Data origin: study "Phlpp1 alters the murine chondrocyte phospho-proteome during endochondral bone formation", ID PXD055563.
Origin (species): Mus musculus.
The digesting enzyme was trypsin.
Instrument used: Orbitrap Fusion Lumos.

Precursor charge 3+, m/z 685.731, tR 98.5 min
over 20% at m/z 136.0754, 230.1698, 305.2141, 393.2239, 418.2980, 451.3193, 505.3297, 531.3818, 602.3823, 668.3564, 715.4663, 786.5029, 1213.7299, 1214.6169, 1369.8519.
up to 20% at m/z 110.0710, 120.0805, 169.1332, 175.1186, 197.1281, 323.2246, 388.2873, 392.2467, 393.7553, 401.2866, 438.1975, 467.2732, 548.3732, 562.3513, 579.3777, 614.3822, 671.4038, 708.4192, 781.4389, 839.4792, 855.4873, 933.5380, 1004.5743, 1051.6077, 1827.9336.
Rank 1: (tmtpro)-SIPLAM(ox)APVFEQK(tmtpro)
Est. probability: 99%
Calculated mass: 2054.1731 Da
Matched intensity: 37%
Cleavages seen: 11 of 12
Source protein: Coatomer subunit gamma-2 (Copg2, Q9QXK3)
Location: 578-590
Taxon: Mus musculus
Measured neutral mass: 2054.171 Da
Order not fixed by the main ion series: P8-V9
Fragment matches:
F immonium	120.0805
cleaved tag	305.2141
b1	392.2467
y1	451.3193
b2	505.3297
y2-NH3	562.3513
y2	579.3777
b3	602.3823
y3	708.4192
b4	715.4663
b5	786.5029
y4	855.4873
b6	933.5380
b7	1004.5743
y6	1051.6077